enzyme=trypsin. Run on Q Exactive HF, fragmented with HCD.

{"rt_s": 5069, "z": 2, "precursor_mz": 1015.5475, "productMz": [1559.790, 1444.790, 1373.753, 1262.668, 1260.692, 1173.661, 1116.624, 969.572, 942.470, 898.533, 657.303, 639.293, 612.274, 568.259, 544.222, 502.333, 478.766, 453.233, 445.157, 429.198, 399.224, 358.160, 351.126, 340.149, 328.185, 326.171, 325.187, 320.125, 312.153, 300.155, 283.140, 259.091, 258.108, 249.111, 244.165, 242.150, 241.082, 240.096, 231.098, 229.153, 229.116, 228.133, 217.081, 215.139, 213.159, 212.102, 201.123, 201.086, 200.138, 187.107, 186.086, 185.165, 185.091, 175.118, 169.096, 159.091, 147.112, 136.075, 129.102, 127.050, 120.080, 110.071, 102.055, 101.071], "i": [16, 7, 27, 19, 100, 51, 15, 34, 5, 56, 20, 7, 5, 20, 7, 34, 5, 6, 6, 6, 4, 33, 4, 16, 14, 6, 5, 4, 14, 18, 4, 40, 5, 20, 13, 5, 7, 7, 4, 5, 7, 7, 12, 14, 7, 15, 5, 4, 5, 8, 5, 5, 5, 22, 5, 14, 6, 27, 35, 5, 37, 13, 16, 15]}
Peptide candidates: {"EEVLDAISGFAPALDLTLR": 0.99}
Chemical formula: C91H148N22O30; Monoisotopic mass: 2029.0732 Da; Error: +3.6 ppm; Backbone bonds with an ion: 10 of 18; Stretches of unproven order: L4-A6, P12-D15, L16-L18
Fragment ions: y1 at 175.12, y4 at 502.33, y8 at 898.53, y9 at 969.57, y10 at 1116.62, y11 at 1173.66, y12 at 1260.69, b2 at 259.09, b3 at 358.16, b6 at 657.30, b2-H2O at 241.08, b3-H2O at 340.15, b4-H2O at 453.23, b5-H2O at 568.26, b6-H2O at 639.29, a1 at 102.06, a2 at 231.10, int. AP at 169.10, int. VL-CO at 185.17, int. IS at 201.12, int. VL at 213.16, int. LT at 215.14, int. EV at 229.12, int. LDA at 300.16, int. VLD at 328.19, int. VLDA at 399.22, immonium F at 120.08